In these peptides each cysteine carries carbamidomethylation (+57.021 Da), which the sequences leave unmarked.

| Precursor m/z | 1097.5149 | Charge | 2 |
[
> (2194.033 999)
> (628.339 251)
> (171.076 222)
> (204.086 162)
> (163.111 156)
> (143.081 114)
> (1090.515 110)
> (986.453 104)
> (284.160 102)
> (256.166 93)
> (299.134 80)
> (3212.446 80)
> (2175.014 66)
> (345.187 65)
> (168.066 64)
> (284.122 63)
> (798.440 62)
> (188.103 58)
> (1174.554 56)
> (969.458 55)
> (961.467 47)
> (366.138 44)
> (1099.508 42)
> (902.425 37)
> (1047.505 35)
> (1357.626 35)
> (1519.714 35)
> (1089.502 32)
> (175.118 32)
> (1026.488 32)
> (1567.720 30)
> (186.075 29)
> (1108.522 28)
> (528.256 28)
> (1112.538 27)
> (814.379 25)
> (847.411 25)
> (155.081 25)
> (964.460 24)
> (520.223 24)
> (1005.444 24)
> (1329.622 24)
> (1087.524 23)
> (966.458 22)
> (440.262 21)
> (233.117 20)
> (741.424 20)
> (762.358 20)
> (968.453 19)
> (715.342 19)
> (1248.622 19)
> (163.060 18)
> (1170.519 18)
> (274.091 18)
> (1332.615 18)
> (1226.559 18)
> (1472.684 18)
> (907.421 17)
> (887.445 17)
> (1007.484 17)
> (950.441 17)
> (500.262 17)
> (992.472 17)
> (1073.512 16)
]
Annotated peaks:
- prec, 2194.033
- y10, 1090.515
- y9, 961.467
- y16^2, 902.425
- y14, 1519.714
- y1, 175.118
- b5, 528.256
- b9, 1005.444
- b7, 762.358
- y7, 715.342
- b12, 1332.615
- y19-17^2, 1007.484
- y17-17^2, 950.441
- a5, 500.262
Candidate: YGGLHFSDQVEVFSPPGSDR [fairly high]
Modified residues: none
Elemental formula: C98H140N26O32
Precursor error: +1.2 ppm
Bonds covered: 10 of 19
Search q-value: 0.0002
Observed mass: 2193.015 Da

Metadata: The material is from Homo sapiens. Conditions of this sample: material: kidney glomeruli (laser-microdissected, FFPE biopsy); clinical group: minimal change disease. The protein sample was treated with trypsin for digestion. Measurements were performed with Q Exactive as the instrument.